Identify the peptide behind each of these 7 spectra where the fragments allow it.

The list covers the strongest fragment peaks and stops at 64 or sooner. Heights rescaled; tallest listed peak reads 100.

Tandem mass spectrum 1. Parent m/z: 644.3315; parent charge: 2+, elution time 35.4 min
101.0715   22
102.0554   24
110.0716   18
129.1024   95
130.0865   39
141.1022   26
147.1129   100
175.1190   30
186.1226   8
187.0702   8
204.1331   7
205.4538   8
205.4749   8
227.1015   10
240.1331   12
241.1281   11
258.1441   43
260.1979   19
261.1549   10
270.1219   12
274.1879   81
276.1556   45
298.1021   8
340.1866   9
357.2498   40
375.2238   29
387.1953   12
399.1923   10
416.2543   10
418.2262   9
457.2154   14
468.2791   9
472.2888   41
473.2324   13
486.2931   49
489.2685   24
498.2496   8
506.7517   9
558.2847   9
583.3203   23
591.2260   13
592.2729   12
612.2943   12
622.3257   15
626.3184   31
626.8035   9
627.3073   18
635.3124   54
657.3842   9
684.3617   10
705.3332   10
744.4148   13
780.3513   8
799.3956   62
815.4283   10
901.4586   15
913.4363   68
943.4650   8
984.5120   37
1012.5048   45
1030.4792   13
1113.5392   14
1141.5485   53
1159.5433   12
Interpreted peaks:
- 147.1129: y_1
- 276.1556: y_2
- 375.2238: y_3
- 489.2685: y_4
- 705.3332: y_6
- 901.4586: y_8
- 387.1953: b_3
- 583.3203: b_5
- 684.3617: b_6
- 799.3956: b_7
- 913.4363: b_8
- 457.2154: b_8++
- 1012.5048: b_9
- 506.7517: b_9++
- 1141.5485: b_10
- 129.1024: y_1-H2O
- 130.0865: y_1-NH3
- 258.1441: y_2-H2O
- 241.1281: b_2-NH3
- 498.2496: b_9-NH3++
- 984.5120: a_9
- 227.1015: int. EP
- 626.3184: int. PVTDNV
- 102.0554: imm(E)
Top candidate: TREPVTDNVEK (99%)
PTMs: none; Mass error: +1.4 ppm; Order not shown by the fragments: T1-E3, P4-V5

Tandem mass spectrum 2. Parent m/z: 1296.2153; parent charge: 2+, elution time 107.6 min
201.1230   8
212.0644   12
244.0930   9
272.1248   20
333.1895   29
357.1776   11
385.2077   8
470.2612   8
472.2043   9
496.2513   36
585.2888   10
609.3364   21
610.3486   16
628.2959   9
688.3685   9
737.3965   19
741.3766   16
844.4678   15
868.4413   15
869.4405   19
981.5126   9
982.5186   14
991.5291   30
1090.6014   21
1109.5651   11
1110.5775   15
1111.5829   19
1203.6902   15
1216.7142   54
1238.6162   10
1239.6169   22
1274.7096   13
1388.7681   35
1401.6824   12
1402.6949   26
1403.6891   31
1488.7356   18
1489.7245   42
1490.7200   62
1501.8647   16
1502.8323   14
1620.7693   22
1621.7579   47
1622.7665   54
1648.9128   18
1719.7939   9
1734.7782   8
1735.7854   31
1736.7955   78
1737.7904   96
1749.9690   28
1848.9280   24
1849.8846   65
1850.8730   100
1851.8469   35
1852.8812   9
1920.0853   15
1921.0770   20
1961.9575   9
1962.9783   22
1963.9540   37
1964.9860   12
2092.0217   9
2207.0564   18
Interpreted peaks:
- 688.3685: y_6
- 844.4678: y_8
- 991.5291: y_9
- 1090.6014: y_10
- 1203.6902: y_11
- 1274.7096: y_12
- 1388.7681: y_13
- 1501.8647: y_14
- 1648.9128: y_15
- 1749.9690: y_16
- 1920.0853: y_18
- 1921.0770: y_18 13C
Top candidate: GLGSPLM(ox)GLTFINALVFGVQGNTLR (90%)
PTMs: oxidation on M7; Mass error: +8.5 ppm; Order not shown by the fragments: G1-M7, G8-L9, G18-V19, Q20-R25

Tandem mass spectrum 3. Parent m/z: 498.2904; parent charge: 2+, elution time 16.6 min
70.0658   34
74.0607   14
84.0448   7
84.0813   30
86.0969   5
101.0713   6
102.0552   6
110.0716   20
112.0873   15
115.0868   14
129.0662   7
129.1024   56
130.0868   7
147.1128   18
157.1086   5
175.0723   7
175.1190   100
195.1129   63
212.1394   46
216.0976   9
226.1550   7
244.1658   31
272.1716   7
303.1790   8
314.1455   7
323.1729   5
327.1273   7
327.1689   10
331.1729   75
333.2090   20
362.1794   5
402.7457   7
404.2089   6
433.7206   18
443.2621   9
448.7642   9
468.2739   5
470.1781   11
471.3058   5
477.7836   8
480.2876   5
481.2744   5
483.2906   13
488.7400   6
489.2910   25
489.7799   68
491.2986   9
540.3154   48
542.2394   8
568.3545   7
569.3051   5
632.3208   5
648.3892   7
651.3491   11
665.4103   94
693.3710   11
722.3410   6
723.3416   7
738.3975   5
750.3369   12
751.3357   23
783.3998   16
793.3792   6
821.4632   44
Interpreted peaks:
- 175.1190: y_1
- 471.3058: y_4
- 568.3545: y_5
- 665.4103: y_6
- 333.2090: y_6++
- 175.0723: b_2
- 331.1729: b_3
- 693.3710: b_7
- 821.4632: b_8
- 157.1086: y_1-H2O
- 648.3892: y_6-NH3
- 402.7457: y_7-NH3++
- 314.1455: b_3-NH3
- 303.1790: a_3
- 489.2910: prec-H2O++
- 489.7799: prec-NH3++
- 195.1129: int. PP
- 491.2986: int. PPPAK
- 70.0658: imm(P)
- 84.0813: imm(K-NH3)
- 112.0873: imm(R-NH3)
Top candidate: SSRPPPAKR (98%)
PTMs: none; Mass error: -1.0 ppm; Order not shown by the fragments: P6-A7

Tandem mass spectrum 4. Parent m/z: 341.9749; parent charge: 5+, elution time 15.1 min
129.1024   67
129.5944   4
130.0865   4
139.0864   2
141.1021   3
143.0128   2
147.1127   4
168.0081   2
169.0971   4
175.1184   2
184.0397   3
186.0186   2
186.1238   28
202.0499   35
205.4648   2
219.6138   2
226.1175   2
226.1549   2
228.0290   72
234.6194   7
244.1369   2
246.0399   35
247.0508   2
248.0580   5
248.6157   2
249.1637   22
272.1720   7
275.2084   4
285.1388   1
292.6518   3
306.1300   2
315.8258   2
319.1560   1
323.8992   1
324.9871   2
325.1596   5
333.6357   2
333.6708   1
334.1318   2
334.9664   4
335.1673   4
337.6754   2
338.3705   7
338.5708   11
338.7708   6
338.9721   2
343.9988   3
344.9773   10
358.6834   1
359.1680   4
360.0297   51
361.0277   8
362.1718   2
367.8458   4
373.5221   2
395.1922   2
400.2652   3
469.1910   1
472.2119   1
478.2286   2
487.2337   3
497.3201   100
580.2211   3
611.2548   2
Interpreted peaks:
- 147.1127: y_1
- 275.2084: y_2
- 244.1369: b_2
- 359.1680: b_3
- 248.6157: b_4++
- 611.2548: b_5
- 306.1300: b_5++
- 487.2337: b_8++
- 325.1596: b_8+++
- 367.8458: b_9+++
- 129.1024: y_1-H2O
- 130.0865: y_1-NH3
- 129.5944: y_2-NH3++
- 358.6834: y_6-NH3++
- 478.2286: b_8-H2O++
- 338.3705: prec-H2O^5
- 338.5708: prec-NH3^5
- 338.7708: prec-NH3^5 13C
- 338.9721: prec-NH3^5 13C2
Top candidate: SRDHDKPHQQSDKK (90%)
PTMs: none; Mass error: +5.2 ppm; Order not shown by the fragments: S1-R2, K6-H8, Q10-D12

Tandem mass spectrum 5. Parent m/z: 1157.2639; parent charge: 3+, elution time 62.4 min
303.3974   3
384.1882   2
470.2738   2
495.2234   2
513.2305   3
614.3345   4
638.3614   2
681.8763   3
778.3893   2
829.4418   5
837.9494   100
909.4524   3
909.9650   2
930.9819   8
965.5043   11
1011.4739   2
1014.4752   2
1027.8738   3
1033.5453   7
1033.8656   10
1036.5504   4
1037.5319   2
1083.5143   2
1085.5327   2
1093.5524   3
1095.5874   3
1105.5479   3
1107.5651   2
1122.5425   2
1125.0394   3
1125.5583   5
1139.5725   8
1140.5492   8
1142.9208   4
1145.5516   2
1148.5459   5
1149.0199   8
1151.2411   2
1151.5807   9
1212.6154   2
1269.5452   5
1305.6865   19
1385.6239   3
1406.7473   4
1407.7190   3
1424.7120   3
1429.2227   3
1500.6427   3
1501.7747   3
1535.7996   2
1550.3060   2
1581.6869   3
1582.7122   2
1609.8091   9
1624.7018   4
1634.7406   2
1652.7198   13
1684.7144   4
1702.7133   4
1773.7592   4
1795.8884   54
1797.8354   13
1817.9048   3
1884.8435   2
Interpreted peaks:
- 614.3345: y_5
- 681.8763: y_12++
- 837.9494: y_15++
- 930.9819: y_17++
- 1085.5327: y_20++
- 1609.8091: b_15
- 1795.8884: b_17
- 384.1882: y_3-NH3
- 829.4418: y_15-NH3++
- 1151.2411: prec-H2O+++
- 1151.5807: prec-NH3+++
Top candidate: WGQPPSPTPVPRPPDADPNTPSPKPLEGRPER (60%)

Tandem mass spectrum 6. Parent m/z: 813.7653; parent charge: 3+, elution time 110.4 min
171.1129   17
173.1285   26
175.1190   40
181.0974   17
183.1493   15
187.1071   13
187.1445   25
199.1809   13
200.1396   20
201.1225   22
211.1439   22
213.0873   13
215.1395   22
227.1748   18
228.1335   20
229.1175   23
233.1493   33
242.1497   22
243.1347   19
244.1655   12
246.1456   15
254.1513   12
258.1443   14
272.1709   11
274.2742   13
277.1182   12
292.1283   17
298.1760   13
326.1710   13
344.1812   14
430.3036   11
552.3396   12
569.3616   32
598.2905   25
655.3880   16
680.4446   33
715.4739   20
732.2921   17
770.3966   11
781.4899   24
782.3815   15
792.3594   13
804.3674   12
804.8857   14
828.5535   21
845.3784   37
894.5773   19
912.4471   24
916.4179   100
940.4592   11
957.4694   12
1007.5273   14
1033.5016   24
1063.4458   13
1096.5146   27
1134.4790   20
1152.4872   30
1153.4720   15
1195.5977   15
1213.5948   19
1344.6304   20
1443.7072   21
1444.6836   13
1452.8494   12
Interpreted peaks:
- 246.1456: y_2
- 569.3616: y_5
- 732.2921: b_6
- 845.3784: b_7
- 916.4179: b_8
- 1213.5948: b_11
- 1344.6304: b_12
- 1443.7072: b_13
- 228.1335: y_2-H2O
- 229.1175: y_2-NH3
- 552.3396: y_5-NH3
- 1096.5146: b_10-H2O
- 1195.5977: b_11-H2O
- 598.2905: b_11-H2O++
- 181.0974: a_2
- 298.1760: int. PTV
Top candidate: (pyro)-QPHQEELAPTVMVWQIPLLNI (90%)
PTMs: cyclisation to pyroglutamate on the N-terminus; Mass error: +3.0 ppm; Order not shown by the fragments: Q1-E6, P9-V11, W14-I16, P17-L19, N20-I21

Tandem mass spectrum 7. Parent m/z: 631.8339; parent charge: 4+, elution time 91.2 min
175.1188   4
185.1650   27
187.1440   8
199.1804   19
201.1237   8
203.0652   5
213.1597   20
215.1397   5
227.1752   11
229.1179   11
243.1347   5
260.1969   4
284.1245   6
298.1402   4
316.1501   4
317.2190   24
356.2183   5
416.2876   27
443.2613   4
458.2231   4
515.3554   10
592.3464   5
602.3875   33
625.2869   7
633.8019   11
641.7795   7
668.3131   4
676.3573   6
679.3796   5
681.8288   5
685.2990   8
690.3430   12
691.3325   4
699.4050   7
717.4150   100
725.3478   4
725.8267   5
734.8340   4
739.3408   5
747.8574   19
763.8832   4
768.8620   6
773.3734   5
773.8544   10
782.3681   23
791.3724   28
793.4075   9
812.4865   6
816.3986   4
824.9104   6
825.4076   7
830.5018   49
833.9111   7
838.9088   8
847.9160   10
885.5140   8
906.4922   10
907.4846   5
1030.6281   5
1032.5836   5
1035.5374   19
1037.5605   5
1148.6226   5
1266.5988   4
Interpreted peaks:
- 260.1969: y_2
- 317.2190: y_3
- 416.2876: y_4
- 515.3554: y_5
- 602.3875: y_6
- 717.4150: y_7
- 830.5018: y_8
- 213.1597: b_2
- 592.3464: b_5
- 679.3796: b_6
- 1266.5988: b_11
- 633.8019: b_11++
- 690.3430: b_12++
- 747.8574: b_13++
- 791.3724: b_14++
- 847.9160: b_15++
- 793.4075: b_22+++
- 699.4050: y_7-H2O
- 812.4865: y_8-H2O
- 625.2869: b_11-NH3++
- 681.8288: b_12-NH3++
- 739.3408: b_13-NH3++
- 782.3681: b_14-H2O++
- 838.9088: b_15-H2O++
- 185.1650: a_2
- 199.1804: int. LL-CO
- 201.1237: int. SL
- 203.0652: int. DS
- 215.1397: int. LE-CO
- 227.1752: int. LL
- 229.1179: int. LD
- 243.1347: int. LE
- 298.1402: int. LDS-H2O
- 316.1501: int. LDS
Top candidate: LVLEHSKDDDNLDSLLDSVVGLK (99%)
PTMs: none; Mass error: -0.1 ppm; Order not shown by the fragments: L1-V2, L3-H5, K7-N11

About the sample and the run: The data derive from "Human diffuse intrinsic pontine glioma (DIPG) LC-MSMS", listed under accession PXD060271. Sample source (organism): Homo sapiens. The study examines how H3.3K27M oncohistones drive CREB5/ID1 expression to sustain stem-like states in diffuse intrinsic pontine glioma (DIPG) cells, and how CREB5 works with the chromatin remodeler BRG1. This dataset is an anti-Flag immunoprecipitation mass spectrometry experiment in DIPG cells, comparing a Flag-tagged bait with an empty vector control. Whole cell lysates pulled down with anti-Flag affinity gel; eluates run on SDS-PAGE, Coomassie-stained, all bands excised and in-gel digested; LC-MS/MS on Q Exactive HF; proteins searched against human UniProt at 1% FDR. Sample conditions: material: cells; extract: anti-Flag immunoprecipitation. The protease used was trypsin. MS2 spectra: HCD, acquired on Q Exactive HF.